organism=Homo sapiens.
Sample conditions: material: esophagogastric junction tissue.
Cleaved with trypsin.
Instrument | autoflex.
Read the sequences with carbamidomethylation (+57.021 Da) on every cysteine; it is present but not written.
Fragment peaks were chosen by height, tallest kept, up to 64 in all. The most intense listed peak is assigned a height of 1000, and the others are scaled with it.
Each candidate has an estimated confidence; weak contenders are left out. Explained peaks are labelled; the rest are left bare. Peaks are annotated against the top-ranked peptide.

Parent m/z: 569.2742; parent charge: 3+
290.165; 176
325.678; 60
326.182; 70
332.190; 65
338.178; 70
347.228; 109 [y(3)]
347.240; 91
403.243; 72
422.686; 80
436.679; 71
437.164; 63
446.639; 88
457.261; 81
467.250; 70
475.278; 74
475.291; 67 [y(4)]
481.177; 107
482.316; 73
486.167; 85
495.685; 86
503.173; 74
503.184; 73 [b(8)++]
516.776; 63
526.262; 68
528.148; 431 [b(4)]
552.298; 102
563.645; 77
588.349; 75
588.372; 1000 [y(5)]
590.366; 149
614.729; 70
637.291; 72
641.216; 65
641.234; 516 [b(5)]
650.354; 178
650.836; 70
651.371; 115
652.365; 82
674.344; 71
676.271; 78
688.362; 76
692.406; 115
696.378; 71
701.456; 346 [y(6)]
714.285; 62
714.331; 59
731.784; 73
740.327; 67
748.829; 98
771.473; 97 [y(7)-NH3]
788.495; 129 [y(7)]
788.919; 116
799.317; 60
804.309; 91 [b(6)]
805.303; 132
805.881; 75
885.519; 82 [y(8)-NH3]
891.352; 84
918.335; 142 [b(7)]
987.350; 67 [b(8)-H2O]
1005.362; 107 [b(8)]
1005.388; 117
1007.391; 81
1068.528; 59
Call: DCHDIYNSLLQLSK [99%]
Formula: C73H116N20O25S
Monoisotopic mass: 1704.8141 Da
Precursor error: -7.8 ppm
Share of listed intensity explained: 43%
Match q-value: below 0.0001
Precursor neutral mass: 1704.801 Da
Order taken from the database: D1-D4, L12-K14